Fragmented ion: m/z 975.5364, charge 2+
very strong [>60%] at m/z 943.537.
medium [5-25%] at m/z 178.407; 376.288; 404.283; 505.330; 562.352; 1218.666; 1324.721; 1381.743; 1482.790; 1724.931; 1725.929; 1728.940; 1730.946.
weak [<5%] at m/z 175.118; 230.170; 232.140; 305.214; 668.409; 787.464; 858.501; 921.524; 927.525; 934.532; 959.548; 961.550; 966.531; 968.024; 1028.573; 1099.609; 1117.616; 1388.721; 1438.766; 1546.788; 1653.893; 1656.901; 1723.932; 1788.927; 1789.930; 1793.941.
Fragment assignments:
175.118	y(1) +R
1388.721	y(13)
1546.788	y(15) +TG
404.283	b(1) +(tmtpro)-V
505.330	b(2) +T
562.352	b(3) +G
787.464	b(5) +PQ
858.501	b(6) +A
959.548	b(7) +T
1117.616	b(9) +TG
1218.666	b(10) +T
668.409	y(6)-CH4SO
927.525	y(9)-CH4SO
1028.573	y(10)-CH4SO
1324.721	y(13)-CH4SO
1381.743	y(14)-CH4SO
1482.790	y(15)-CH4SO
1099.609	b(9)-H2O
376.288	a(1)
943.537	parent-CH4SO²⁺
966.531	parent-H2O²⁺
305.214	cleaved tag
Top hit: (tmtpro)-VTGPQATTGTPLVTM(ox)R
How sure: confident, 98%
Other contenders: none
Modified residues: a TMTpro tag on the N-terminus and oxidation on M15 | Monoisotopic mass: 1949.0577 Da | Mass error: +0.3 ppm | Protein match: Host cell factor 1 (HCFC1, P51610) | Location: 489-504 | Precursor neutral mass: 1949.058 Da

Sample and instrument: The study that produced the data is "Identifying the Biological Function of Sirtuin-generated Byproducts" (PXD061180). This sample is of Homo sapiens origin. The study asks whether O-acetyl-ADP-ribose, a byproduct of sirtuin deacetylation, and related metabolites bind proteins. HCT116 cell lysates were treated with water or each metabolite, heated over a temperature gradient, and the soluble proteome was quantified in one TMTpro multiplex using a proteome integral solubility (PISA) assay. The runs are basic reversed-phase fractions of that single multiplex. Sample conditions: strain: HCT116; material: cell lysate; extract: soluble fraction after 48-58 °C heat gradient; multiplexed treatments: water control, O-acetyl-ADP-ribose, ADP-ribose, nicotinamide, NAD, AMP (1 mM each). The digesting enzyme was trypsin. Measured on Orbitrap Fusion Lumos (HCD).